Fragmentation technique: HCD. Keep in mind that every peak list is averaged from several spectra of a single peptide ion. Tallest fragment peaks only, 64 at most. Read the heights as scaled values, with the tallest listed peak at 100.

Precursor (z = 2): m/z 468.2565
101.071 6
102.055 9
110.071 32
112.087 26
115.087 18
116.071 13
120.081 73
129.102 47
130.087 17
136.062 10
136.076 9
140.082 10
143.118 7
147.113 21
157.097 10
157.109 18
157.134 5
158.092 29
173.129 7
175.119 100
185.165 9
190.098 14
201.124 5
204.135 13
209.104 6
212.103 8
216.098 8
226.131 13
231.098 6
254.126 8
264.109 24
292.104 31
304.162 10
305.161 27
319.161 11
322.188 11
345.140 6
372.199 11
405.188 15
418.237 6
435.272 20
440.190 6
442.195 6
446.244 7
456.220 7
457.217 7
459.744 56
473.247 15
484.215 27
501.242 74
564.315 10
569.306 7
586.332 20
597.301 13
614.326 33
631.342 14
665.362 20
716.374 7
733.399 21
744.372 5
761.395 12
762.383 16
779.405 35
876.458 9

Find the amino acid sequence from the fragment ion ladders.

Neutral mass 934.498 Da (precursor m/z 468.2565, 2+).

y series | from C-terminus | start H2O + H+ (19.018):
y1 175.119: +156.101 = R
y2 322.188: +147.069 = F
y3 435.272: +113.084 = L/I
y4 564.315: +129.043 = E
y5 665.362: +101.047 = T
y6 779.405: +114.043 = N
From the last y ion to the whole peptide (MH+): 156.10 = R

The b series is read from the N-terminus and starts from a proton (1.007):
b? 372.199: +371.192 = a gap that this step does not resolve
b? 501.242: +129.043 = E
b? 614.326: +113.084 = L/I
b? 761.395: +147.069 = F
MH+ - H2O - last b ion: 156.10 = R

The spectrum is assigned to RNTEIFR, calculated mass 934.498 Da. The mass differences alone cannot distinguish L from I.

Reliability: almost certain
Identified fragments: 102.055 [immonium E], 112.087 [immonium R-NH3], 120.081 [immonium F], 157.109 [y1-H2O], 158.092 [y1-NH3], 175.119 [y1], 216.098 [internal NT], 231.098 [internal TE], 254.126 [b2-NH3], 305.161 [y2-NH3], 322.188 [y2], 345.140 [internal NTE], 372.199 [b3], 435.272 [y3], 459.744 [precursor-NH3++], 473.247 [a4], 484.215 [b4-NH3], 501.242 [b4], 564.315 [y4], 586.332 [a5], 597.301 [b5-NH3], 614.326 [b5], 665.362 [y5], 733.399 [a6], 744.372 [b6-NH3], 761.395 [b6], 762.383 [y6-NH3], 779.405 [y6]